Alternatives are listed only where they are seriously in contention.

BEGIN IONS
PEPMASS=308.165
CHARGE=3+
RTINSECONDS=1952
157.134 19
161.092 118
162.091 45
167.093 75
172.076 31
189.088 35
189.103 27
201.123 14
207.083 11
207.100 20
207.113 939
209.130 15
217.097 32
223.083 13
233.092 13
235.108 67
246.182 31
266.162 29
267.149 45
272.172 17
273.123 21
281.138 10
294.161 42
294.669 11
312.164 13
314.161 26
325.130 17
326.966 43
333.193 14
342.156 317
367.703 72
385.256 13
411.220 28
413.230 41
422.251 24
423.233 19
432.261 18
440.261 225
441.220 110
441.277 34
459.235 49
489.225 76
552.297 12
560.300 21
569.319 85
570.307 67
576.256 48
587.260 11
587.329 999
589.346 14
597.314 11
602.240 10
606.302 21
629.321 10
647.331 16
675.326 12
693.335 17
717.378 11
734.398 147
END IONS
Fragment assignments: 246.182 = y2 +VK, 440.261 = y3 +H[Carbamidomethyl], 587.329 = y4 +F, 734.398 = y5 +F, 367.703 = y5++, 411.220 = y6++ +S, 189.088 = b2 +TS, 422.251 = y3-H2O, 423.233 = y3-NH3, 569.319 = y4-H2O, 570.307 = y4-NH3, 717.378 = y5-NH3, 161.092 = a2, 207.113 = int. SF-CO, 217.097 = int. SF-H2O, 235.108 = int. SF, 314.161 = int. FH[Carbamidomethyl]-CO, 342.156 = int. FH[Carbamidomethyl], 489.225 = int. FFH[Carbamidomethyl], 576.256 = int. SFFH[Carbamidomethyl]
Proposed peptide: TSFFH[Carbamidomethyl]VK - 90%
Cleavages seen: 5 of 6; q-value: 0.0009; Order taken from the database: V6-K7

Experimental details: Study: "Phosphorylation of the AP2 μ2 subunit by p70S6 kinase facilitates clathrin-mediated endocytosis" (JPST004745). The sample is from Rattus rattus. Ap2m1 (μ2) protein analysed for phosphosites on an LTQ Orbitrap Elite. Sample conditions: treatment: vehicle (DMSO). The enzyme used for digestion was trypsin. Spectra from LTQ Orbitrap Elite, fragmentation method HCD.